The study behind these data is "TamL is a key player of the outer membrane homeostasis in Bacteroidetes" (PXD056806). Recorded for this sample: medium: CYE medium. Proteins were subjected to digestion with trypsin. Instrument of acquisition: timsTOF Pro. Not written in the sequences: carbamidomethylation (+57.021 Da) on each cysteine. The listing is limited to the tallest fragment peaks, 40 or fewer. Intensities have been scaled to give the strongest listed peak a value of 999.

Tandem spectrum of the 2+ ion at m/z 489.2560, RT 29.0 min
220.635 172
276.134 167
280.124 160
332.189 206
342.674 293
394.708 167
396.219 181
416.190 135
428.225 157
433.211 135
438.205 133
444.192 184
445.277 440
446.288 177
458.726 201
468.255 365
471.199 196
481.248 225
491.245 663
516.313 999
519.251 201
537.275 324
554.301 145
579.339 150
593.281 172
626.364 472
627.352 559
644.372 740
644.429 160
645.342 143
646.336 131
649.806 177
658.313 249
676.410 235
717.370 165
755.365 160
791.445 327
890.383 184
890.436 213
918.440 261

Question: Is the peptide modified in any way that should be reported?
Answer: The answer is no.

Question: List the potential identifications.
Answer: ADFQALNAK (prob. 99%)

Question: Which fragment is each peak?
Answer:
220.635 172 unassigned
276.134 167 unassigned
280.124 160 unassigned
332.189 206 y3
342.674 293 unassigned
394.708 167 unassigned
396.219 181 y7 2+
416.190 135 unassigned
428.225 157 unassigned
433.211 135 unassigned
438.205 133 unassigned
444.192 184 b4-H2O
445.277 440 y4
446.288 177 unassigned
458.726 201 unassigned
468.255 365 unassigned
471.199 196 unassigned
481.248 225 unassigned
491.245 663 unassigned
516.313 999 y5
519.251 201 unassigned
537.275 324 unassigned
554.301 145 unassigned
579.339 150 unassigned
593.281 172 unassigned
626.364 472 unassigned
627.352 559 y6-NH3
644.372 740 y6
644.429 160 unassigned
645.342 143 unassigned
646.336 131 unassigned
649.806 177 unassigned
658.313 249 unassigned
676.410 235 unassigned
717.370 165 unassigned
755.365 160 unassigned
791.445 327 y7
890.383 184 unassigned
890.436 213 unassigned
918.440 261 unassigned

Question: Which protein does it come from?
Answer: sulfate adenylyltransferase (BKM63_08505, A0A1J7BW58), residues 159 to 167; the same sequence is also encoded elsewhere (other genes: 1).

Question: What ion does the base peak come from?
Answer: m/z 516.313 is identified as y5, representing the last 5 residues (ALNAK), charge 1+.

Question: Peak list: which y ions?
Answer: y3, y4, y5, y6 and y7.